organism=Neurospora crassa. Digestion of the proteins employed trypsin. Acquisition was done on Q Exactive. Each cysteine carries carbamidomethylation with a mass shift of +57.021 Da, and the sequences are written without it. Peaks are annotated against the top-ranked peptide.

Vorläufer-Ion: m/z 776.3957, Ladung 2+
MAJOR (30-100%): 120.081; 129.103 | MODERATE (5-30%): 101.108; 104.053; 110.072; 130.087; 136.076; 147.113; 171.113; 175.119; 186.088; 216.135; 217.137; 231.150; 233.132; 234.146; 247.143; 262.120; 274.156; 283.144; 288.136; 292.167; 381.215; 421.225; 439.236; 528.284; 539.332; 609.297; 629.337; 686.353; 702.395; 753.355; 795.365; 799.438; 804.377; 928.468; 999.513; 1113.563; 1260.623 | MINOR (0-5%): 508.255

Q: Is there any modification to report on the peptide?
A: No, none.

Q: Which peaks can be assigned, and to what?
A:
ion	m/z
y1 +K	147.113
y2 +S	234.146
y3 +F	381.215
y4 +F	528.284
y5 +T	629.337
y6 +G	686.353
y7 +I	799.438
y9 +AE	999.513
y10 +N	1113.563
y11 +F	1260.623
b2 +KY	292.167
b3 +F	439.236
b6 +NAE	753.355
y1-H2O	129.103
y1-NH3	130.087
y2-H2O	216.135
b2-H2O	274.156
b3-H2O	421.225
a1	101.108
int(IG)	171.113
int(NA)	186.088
int(FN)	262.120
F immonium	120.081
Y immonium	136.076

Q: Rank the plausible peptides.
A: KYFNAEIGTFFSK (0.99)

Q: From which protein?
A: Alanine--tRNA ligase (ALA1, Q7SHP9), residues 484 to 496.

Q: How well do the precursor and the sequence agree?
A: The error is -0.1 ppm relative to the theoretical m/z of 776.3957.

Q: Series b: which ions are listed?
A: b2, b3 and b6.